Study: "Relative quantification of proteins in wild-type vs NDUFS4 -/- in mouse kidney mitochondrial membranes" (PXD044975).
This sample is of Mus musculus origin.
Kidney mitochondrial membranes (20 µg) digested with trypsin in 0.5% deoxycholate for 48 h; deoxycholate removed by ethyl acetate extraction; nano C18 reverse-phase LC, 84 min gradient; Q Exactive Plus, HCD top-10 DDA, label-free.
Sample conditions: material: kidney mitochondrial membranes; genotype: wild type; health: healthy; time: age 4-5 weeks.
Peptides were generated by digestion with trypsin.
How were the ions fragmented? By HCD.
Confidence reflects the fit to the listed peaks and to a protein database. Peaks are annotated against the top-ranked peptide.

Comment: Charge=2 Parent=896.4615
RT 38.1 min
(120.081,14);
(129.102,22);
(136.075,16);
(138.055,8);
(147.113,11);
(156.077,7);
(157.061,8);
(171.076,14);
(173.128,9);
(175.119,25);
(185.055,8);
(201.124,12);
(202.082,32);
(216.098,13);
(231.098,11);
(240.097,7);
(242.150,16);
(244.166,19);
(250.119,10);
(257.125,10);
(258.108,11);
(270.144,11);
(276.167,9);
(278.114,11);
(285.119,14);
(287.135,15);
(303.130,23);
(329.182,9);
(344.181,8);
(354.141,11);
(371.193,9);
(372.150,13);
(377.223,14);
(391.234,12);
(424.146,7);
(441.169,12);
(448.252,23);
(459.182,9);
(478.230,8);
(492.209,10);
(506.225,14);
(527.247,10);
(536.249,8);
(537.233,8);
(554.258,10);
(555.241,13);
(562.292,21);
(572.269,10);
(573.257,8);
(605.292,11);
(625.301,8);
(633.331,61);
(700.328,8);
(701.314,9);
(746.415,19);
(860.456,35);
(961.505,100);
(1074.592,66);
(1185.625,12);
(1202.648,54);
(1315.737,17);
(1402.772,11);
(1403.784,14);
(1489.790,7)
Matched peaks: 175.119 is y1 +R, 276.167 is y2 +T, 448.252 is y4 +AT, 562.292 is y5 +N, 633.331 is y6 +A, 746.415 is y7 +I, 860.456 is y8 +N, 961.505 is y9 +T, 1074.592 is y10 +I, 1202.648 is y11 +Q, 1315.737 is y12 +L, 1402.772 is y13 +S, 1489.790 is y14 +S, 202.082 is b2 +SN, 303.130 is b3 +T, 1185.625 is y11-NH3, 185.055 is b2-NH3, 285.119 is b3-H2O, 372.150 is b4-H2O, 459.182 is b5-H2O, 572.269 is b6-H2O, 573.257 is b6-NH3, 700.328 is b7-H2O, 701.314 is b7-NH3, 173.128 is internal SL-CO, 201.124 is internal SL, 216.098 is internal NT, 242.150 is internal LQ, 257.125 is internal ANA, 287.135 is internal NAT, 329.182 is internal SLQ, 1403.784 is y13 isotope
Possible peptides: {"SNTSSLQITNIANATTR": "almost certain"}
Elemental formula: C72H126N24O29
Monoisotopic mass: 1790.9123 Da
Precursor error: -2.1 ppm
Share of listed intensity explained: 66%
Cleavages seen: 14 of 16
Protein match: Hydroxyacyl-coenzyme A dehydrogenase, mitochondrial (Hadh, Q61425)
Protein's organism: Mus musculus
Order taken from the database: S1-N2, A14-T15